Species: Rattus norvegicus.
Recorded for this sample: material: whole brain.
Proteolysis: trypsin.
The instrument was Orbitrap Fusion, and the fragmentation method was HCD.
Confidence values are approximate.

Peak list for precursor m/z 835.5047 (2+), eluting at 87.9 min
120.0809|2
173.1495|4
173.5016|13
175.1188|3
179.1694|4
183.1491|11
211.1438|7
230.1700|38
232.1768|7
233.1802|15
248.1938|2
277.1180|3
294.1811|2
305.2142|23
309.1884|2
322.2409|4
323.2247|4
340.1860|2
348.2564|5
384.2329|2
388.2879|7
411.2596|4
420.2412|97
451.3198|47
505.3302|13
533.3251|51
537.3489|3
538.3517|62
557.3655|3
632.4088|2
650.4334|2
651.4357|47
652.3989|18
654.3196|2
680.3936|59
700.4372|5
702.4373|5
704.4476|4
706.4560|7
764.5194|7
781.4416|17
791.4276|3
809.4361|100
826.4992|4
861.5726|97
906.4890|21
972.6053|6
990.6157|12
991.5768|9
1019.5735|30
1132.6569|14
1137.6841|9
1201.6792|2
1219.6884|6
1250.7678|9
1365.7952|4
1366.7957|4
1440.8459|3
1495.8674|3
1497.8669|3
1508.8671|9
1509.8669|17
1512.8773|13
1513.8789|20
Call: (tmtpro)-DLFEPILSK(tmtpro) - secure
Modifications: a TMTpro tag on the N-terminus and a TMTpro tag on K9 | Elemental formula: C66[13C]14H130N12[15N]4O21 | Error: +0.1 ppm | Matched intensity: 78% | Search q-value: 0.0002 | Order not shown by the fragments: none
Explained peaks: 120.08 imm(F) | 183.15 internal PI-CO | 211.14 internal PI | 277.12 internal FE | 305.21 intact tag | 340.19 internal EPI | 411.26 internal PILS | 420.24 b1 | 451.32 y1 | 505.33 a2 | 533.33 b2 | 538.35 y2 | 651.44 y3 | 652.40 a3 | 680.39 b3 | 764.52 y4 | 781.44 a4 | 791.43 b4-H2O | 809.44 b4 | 826.50 parent-H2O 2+ | 861.57 y5 | 906.49 b5 | 972.61 y6-H2O | 990.62 y6 | 991.58 a6 | 1019.57 b6 | 1132.66 b7 | 1137.68 y7 | 1201.68 b8-H2O | 1219.69 b8 | 1250.77 y8